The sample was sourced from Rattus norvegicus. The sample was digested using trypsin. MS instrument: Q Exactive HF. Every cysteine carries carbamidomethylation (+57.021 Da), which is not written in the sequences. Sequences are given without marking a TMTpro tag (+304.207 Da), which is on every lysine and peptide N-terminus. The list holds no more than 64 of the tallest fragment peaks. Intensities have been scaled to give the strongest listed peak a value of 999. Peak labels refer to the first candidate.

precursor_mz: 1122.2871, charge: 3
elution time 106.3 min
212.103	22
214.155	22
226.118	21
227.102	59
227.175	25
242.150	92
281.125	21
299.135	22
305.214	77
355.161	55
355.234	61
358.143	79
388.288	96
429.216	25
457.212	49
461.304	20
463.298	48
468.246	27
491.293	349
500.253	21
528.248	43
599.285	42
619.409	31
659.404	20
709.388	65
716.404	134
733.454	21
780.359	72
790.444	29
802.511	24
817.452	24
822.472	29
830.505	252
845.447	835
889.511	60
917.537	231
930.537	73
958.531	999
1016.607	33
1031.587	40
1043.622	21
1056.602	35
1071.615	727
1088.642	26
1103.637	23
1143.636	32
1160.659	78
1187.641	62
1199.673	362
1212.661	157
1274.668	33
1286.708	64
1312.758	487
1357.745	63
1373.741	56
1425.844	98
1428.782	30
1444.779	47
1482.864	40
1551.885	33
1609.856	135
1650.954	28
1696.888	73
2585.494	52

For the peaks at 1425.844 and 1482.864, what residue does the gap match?
They sit 57.020 apart, and that matches glycine (G) (residue mass 57.021).

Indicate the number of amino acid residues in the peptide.
Peptide length = 25 residues.

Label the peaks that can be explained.
780.36: y7, 1212.66: y8, 1609.86: y12, 1696.89: y13, 491.29: b1, 716.40: b3, 845.45: b4, 958.53: b5, 1071.62: b6, 1199.67: b7, 1312.76: b8, 1425.84: b9, 1482.86: b10, 2585.49: b18, 1428.78: y24-H2O²⁺, 1551.89: b11-H2O, 1650.95: b12-H2O, 463.30: a1, 817.45: a4, 930.54: a5, 1043.62: a6, 212.10: PN internal, 214.16: LQ-CO internal, 226.12: PQ internal, 227.10: PE internal, 227.18: LL internal, 242.15: LQ internal, 281.13: SPN-H2O internal, 299.14: SPN internal, 355.16: PQE internal, 355.23: LLQ internal, 358.14: PEM internal, 457.21: PEMV internal, 468.25: PQEL internal, 528.25: PEMVA internal, 599.29: PEMVAA internal, 619.41: SVK internal, 659.40: KPE internal, 709.39: PQELLQ internal, 733.45: NSVK internal, 790.44: KPEM internal, 830.51: PNSVK internal, 305.21: cleaved tag

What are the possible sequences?
WPQELLQLLGSVSPNSVKPEMVAAY
ID confidence: confident
Next best: none close

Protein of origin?
Neurochondrin (Ncdn, O35095), residues 663 to 687.

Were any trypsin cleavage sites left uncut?
The peptide contains none.